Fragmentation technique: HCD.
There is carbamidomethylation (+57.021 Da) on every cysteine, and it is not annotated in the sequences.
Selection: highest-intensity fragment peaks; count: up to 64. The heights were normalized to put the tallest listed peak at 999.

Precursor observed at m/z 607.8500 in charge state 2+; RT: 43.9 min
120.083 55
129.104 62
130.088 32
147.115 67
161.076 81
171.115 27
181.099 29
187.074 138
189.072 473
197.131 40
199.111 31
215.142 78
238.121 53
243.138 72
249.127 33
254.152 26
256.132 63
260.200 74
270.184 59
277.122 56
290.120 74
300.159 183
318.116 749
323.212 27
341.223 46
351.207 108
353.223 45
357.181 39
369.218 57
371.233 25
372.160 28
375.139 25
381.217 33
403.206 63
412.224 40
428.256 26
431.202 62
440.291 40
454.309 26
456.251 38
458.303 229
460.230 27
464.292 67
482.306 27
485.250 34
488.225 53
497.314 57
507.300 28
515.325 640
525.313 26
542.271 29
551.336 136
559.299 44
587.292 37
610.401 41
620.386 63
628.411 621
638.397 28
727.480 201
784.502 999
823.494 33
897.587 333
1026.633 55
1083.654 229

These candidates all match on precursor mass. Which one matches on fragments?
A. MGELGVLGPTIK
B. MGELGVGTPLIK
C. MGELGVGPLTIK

Pick A, MGELGVLGPTIK.

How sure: very high, 99%
Fragment ions:
  129.104 y1-H2O
  130.088 y1-NH3
  147.115 y1
  161.076 a2
  171.115 int LG
  181.099 int PT-H2O
  187.074 int GE
  189.072 b2
  197.131 int TI-H2O
  199.111 int PT
  215.142 int TI
  238.121 int GPT-H2O
  243.138 int EL
  256.132 int GPT
  260.200 y2
  270.184 int LGV
  290.120 a3
  300.159 int GEL
  318.116 b3
  357.181 int GELG
  369.218 int LGPT
  403.206 a4
  431.202 b4
  440.291 y4-H2O
  458.303 y4
  460.230 a5
  488.225 b5
  497.314 y5-H2O
  515.325 y5
  559.299 a6
  587.292 b6
  610.401 y6-H2O
  628.411 y6
  727.480 y7
  784.502 y8
  897.587 y9
  1026.633 y10
  1083.654 y11